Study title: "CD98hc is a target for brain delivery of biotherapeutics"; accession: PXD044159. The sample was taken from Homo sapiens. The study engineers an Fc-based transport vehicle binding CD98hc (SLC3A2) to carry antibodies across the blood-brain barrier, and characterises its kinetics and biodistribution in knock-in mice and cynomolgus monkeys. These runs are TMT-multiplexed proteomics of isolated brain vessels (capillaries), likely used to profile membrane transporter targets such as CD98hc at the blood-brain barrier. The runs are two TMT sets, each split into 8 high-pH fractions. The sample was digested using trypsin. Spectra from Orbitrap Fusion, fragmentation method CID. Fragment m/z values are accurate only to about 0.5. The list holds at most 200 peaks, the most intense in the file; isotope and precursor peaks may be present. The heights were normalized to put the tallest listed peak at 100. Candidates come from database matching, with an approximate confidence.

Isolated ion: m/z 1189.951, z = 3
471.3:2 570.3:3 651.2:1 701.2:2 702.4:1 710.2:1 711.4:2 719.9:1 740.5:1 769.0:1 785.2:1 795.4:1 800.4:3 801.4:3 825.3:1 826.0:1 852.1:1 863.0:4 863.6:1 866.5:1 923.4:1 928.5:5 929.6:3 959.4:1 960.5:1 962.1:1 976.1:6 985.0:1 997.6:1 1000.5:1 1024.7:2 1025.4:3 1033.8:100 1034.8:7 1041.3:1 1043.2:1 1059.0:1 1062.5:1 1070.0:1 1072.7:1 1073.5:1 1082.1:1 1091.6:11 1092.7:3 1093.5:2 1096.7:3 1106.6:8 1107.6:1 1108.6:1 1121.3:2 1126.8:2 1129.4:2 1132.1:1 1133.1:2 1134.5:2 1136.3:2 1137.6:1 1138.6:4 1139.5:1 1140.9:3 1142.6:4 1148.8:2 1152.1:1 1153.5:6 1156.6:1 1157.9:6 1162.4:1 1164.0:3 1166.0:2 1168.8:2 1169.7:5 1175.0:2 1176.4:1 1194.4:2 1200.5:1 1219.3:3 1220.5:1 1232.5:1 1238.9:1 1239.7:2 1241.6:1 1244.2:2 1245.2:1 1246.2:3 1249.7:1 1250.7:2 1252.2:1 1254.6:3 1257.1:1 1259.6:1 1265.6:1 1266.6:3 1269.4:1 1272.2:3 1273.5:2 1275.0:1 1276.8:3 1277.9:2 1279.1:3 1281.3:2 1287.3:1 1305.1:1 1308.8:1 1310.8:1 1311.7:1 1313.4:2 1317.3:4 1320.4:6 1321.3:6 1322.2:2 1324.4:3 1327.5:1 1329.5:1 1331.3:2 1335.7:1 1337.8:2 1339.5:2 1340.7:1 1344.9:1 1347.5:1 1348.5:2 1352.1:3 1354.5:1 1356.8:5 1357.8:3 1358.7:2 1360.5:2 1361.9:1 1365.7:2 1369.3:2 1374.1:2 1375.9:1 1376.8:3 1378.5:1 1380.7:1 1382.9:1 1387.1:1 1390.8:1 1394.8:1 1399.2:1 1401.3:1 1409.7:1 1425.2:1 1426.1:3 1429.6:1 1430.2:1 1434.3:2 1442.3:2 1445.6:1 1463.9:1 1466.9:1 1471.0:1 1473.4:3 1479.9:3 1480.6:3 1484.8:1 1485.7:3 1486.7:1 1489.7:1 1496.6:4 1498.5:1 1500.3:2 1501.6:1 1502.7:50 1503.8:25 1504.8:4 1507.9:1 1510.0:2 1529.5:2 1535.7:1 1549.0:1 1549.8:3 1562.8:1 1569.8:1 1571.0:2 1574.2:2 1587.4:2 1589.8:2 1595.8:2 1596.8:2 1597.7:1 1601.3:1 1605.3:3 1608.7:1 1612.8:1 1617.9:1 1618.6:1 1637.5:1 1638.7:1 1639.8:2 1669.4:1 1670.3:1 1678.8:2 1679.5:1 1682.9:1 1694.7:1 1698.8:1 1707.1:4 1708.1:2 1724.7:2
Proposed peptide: [TMT6plex]-IQVMVQPSEDIVRPEN[Deamidated]GPEQPQAGSSTSK[TMT6plex]
Match probability: 85%
Elemental formula: C146[13C]8H253N39[15N]2O53S
Theoretical neutral mass: 3566.8292 Da
Explained intensity: 42%
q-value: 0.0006
Protein: Sodium- and chloride-dependent GABA transporter 1 (SLC6A1, P30531)
Protein's organism: Homo sapiens
Stretches of unproven order: I1-V3, M4-V5, S8-E9, I11-R13, P14-E15, G17-Q20, P21-K29
Explained peaks: {"570.3": "b3", "800.4": "b5", "863.0": "b13²⁺", "928.5": "b6", "929.6": "b6 13C", "976.1": "b15²⁺", "1033.8": "b16²⁺", "1091.6": "y9", "1092.7": "y9 13C", "1106.6": "y19²⁺", "1164.0": "y20²⁺", "1272.2": "y22²⁺", "1356.8": "b10", "1357.8": "b10 13C", "1485.7": "y13-NH3", "1486.7": "y13-NH3 13C", "1502.7": "y13", "1503.8": "y13 13C"}